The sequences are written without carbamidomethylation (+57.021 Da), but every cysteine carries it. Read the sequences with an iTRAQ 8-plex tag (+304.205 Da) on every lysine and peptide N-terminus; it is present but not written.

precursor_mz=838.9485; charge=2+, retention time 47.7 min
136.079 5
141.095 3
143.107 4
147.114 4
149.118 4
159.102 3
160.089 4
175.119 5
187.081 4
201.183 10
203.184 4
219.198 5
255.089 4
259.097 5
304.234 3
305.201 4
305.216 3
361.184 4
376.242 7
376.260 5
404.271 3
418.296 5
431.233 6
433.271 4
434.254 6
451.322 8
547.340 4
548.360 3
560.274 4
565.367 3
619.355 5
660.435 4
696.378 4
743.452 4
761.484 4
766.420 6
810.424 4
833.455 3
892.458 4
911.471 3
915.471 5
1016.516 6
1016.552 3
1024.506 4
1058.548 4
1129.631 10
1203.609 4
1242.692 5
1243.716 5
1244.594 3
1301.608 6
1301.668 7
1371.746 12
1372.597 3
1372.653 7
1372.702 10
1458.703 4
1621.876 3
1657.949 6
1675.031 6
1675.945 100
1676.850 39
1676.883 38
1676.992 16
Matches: {"AGWFPFSYIER": 0.90}
Modified residues: only the fixed ones | Molecular formula: C75[13C]7H113N18[15N]O19 | Theoretical neutral mass: 1675.8665 Da | Precursor error: +9.5 ppm | Share of listed intensity explained: 15% | From protein: SH3 domain-containing protein (Ahy_A03g016343, A0A445E2X0) | Position in protein: 346-356 | Protein's organism: Arachis hypogaea | Observed mass: 1675.882 Da | Order not fixed by the main ion series: P5-E10
Labelled peaks:
136.079 5 none
141.095 3 none
143.107 4 none
147.114 4 none
149.118 4 none
159.102 3 none
160.089 4 none
175.119 5 y1
187.081 4 none
201.183 10 none
203.184 4 none
219.198 5 none
255.089 4 none
259.097 5 none
304.234 3 none
305.201 4 none
305.216 3 none
361.184 4 none
376.242 7 none
376.260 5 none
404.271 3 none
418.296 5 none
431.233 6 none
433.271 4 b2
434.254 6 none
451.322 8 none
547.340 4 none
548.360 3 none
560.274 4 none
565.367 3 none
619.355 5 b3
660.435 4 none
696.378 4 none
743.452 4 none
761.484 4 none
766.420 6 b4
810.424 4 none
833.455 3 none
892.458 4 none
911.471 3 y7
915.471 5 none
1016.516 6 none
1016.552 3 none
1024.506 4 none
1058.548 4 y8
1129.631 10 none
1203.609 4 none
1242.692 5 none
1243.716 5 none
1244.594 3 y9
1301.608 6 y10
1301.668 7 none
1371.746 12 none
1372.597 3 none
1372.653 7 none
1372.702 10 none
1458.703 4 none
1621.876 3 none
1657.949 6 none
1675.031 6 none
1675.945 100 none
1676.850 39 none
1676.883 38 precursor
1676.992 16 none

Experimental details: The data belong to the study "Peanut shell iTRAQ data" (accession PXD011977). The sample is from Arachis hypogaea. The sample: run type: fraction series; material: shell; extract: high-pH reversed-phase peptide fraction; itraq channels: mixed treatment conditions. Peptides were generated by digestion with trypsin. Spectra from TripleTOF 5600.